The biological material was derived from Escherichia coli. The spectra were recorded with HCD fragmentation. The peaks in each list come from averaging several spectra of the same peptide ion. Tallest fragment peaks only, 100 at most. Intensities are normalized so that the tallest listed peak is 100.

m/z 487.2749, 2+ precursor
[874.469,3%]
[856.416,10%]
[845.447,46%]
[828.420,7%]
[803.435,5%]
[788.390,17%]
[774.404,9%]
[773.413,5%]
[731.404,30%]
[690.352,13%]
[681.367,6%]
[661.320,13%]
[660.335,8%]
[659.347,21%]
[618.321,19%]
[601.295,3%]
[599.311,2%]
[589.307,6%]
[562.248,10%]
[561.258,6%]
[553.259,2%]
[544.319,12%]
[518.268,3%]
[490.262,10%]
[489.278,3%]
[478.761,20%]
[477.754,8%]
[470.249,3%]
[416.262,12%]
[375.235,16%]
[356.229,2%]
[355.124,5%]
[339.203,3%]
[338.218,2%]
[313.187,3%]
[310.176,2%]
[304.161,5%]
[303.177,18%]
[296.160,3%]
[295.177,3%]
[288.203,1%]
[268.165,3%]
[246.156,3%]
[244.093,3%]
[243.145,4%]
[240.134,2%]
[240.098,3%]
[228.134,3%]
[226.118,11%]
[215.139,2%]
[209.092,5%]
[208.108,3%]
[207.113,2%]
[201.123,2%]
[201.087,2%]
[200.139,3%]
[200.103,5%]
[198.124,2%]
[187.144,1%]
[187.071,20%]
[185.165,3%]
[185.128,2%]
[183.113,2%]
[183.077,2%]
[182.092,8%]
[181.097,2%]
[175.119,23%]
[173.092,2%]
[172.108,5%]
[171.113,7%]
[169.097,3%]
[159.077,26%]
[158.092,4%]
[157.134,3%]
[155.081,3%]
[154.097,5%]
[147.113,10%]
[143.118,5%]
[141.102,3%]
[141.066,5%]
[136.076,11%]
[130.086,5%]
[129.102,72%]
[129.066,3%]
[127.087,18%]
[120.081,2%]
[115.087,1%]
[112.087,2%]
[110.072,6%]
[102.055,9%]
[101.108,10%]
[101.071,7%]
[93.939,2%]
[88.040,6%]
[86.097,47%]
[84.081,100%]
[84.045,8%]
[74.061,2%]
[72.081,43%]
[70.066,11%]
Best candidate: KNLQDSLR
ID confidence: almost certain
PTMs: none
Elemental formula: C40H72N14O14
Calculated monoisotopic mass: 972.5352 Da
Share of listed intensity explained: 41%
Backbone bonds with an ion: 7 of 7
Taxon: Escherichia coli
Residues the ladder does not order: none
Fragment assignments:
175.119 → y_1
288.203 → y_2
375.235 → y_3
490.262 → y_4
618.321 → y_5
731.404 → y_6
845.447 → y_7
243.145 → b_2
356.229 → b_3
599.311 → b_5
158.092 → y_1-NH3
601.295 → y_5-NH3
828.420 → y_7-NH3
226.118 → b_2-NH3
338.218 → b_3-H2O
339.203 → b_3-NH3
101.108 → a_1
478.761 → p-NH3++
84.045 → Q-NH3 immonium
84.081 → K-NH3 immonium
86.097 → L/I immonium
88.040 → D immonium
101.071 → Q immonium
112.087 → R-NH3 immonium